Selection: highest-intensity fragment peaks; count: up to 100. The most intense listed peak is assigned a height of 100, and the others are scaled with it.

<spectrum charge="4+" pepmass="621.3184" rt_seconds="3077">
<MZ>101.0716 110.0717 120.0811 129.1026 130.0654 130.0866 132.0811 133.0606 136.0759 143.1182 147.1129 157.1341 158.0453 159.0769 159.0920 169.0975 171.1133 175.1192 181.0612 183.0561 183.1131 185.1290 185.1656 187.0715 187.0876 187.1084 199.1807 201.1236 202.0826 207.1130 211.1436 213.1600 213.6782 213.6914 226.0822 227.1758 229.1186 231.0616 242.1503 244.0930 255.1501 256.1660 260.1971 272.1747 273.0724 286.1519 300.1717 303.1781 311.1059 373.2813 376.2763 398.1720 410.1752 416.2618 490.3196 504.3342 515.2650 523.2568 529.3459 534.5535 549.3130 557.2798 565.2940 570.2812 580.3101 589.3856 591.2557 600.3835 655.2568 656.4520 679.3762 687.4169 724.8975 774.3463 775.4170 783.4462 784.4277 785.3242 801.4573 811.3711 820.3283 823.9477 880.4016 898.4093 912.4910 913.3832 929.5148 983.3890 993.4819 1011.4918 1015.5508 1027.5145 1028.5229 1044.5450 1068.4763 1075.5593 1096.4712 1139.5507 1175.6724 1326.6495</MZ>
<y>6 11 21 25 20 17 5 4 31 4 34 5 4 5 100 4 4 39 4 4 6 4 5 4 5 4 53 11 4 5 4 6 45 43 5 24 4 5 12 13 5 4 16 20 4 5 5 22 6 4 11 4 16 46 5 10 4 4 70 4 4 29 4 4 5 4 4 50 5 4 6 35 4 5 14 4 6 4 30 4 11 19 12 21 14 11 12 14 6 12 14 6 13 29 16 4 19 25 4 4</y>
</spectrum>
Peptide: ILNAHM[Oxidation]DSLQWIDQNSALLQR (confidence 0.99)
Molecular formula: C107H172N32O34S
Calculated monoisotopic mass: 2481.2434 Da
Precursor error: +0.4 ppm
Intensity explained: 55%
Source protein: Nuclear pore glycoprotein p62 (NUP62, P37198)
Species: Homo sapiens
Observed mass: 2481.244 Da
Peak assignments:
159.0920,W immonium
529.3459,y4
199.1807,a2
600.3835,y5
416.2618,y3
175.1192,y1
687.4169,y6
801.4573,y7
1044.5450,y9
1139.5507,b10
227.1758,b2
303.1781,y2
898.4093,b8
272.1747,WI-28 internal
912.4910,y8-17
244.0930,DQ internal
929.5148,y8
242.1503,LQ internal
1011.4918,b9
880.4016,b8-18
201.1236,SL internal
110.0717,H immonium
101.0716,Q immonium
993.4819,b9-18
784.4277,y7-17
1027.5145,y9-17
183.1131,SL-18 internal
286.1519,y2-17
157.1341,AL-28 internal
300.1717,WI internal
159.0769,SA internal
1075.5593,b10-64
783.4462,y7-18
229.1186,ID internal
185.1290,AL internal
202.0826,NS internal
549.3130,b5
811.3711,b7
570.2812,b10^2
515.2650,SLQW internal

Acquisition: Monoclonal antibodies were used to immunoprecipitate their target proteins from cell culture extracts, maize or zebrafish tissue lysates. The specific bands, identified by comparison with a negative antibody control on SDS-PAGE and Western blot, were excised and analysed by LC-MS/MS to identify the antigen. The sample: material: SDS-PAGE gel band of immunoprecipitate; treatment: immunoprecipitation with monoclonal antibody; extract: antibody pull-down, in-gel digest. The protease here was trypsin. Fragmentation was done with HCD.